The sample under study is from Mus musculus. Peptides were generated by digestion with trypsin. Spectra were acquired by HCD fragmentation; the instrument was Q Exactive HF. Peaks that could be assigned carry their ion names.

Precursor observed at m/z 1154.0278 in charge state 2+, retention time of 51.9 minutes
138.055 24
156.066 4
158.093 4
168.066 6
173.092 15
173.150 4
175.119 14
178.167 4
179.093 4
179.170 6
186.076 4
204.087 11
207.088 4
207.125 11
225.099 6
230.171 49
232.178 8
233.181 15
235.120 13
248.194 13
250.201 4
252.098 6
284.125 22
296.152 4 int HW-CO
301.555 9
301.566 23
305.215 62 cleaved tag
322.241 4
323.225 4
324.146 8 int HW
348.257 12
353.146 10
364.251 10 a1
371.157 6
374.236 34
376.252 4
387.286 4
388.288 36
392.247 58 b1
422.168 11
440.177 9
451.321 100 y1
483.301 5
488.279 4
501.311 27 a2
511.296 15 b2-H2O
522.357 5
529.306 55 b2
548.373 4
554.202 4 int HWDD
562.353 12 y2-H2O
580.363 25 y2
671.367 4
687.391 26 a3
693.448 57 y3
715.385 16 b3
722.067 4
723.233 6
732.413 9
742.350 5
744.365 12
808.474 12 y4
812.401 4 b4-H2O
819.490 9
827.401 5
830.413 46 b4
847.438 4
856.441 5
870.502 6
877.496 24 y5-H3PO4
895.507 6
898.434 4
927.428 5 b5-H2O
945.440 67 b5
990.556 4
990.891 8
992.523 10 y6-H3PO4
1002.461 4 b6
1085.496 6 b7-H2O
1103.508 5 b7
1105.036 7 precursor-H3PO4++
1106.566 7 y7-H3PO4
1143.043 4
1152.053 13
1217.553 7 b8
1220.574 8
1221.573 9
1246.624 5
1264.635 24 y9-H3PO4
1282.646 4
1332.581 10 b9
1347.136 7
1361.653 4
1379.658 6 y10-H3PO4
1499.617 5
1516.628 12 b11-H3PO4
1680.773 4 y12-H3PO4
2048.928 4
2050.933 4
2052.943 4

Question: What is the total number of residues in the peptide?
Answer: The peptide has 14 residues.

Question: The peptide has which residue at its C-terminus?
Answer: Lysine, i.e. K.

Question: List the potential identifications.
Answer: [TMTpro]-SHWDDGTNDS[Phospho]DLEK[TMTpro] (99%)

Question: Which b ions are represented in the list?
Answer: b1, b2, b3, b4, b5, b6, b7, b8 and b9.